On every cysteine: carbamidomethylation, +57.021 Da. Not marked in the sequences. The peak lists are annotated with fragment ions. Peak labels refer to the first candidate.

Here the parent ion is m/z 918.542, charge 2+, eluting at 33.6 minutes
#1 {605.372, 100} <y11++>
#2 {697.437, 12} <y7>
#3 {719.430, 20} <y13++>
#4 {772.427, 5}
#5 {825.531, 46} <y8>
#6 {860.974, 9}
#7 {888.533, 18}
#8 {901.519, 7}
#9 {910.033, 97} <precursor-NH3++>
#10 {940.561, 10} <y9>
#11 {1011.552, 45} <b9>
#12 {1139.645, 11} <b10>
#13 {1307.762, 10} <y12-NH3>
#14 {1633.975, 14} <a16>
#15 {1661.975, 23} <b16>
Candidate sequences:
* LGVELDLRDKPVGLGVR: 90%
PTMs: none; Molecular formula: C81H142N24O24; Theoretical neutral mass: 1835.0629 Da; Source protein: Peroxiredoxin-2E, chloroplastic (PRXIIE, Q949U7); Residues whose order the peaks leave open: L1-E4, L5-D6, L7-R8, P11-V16

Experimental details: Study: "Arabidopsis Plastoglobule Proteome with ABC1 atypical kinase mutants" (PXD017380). The sample comes from Arabidopsis thaliana. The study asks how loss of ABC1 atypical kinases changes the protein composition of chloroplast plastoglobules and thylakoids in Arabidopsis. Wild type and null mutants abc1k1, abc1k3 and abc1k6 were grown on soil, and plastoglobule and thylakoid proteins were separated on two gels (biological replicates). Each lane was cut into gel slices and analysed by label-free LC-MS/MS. The sample: strain: Col-0; time: 2.5 weeks growth; medium: soil, 16 hour photoperiod. Peptides were generated by digestion with trypsin. Mass spectrometer: Q Exactive.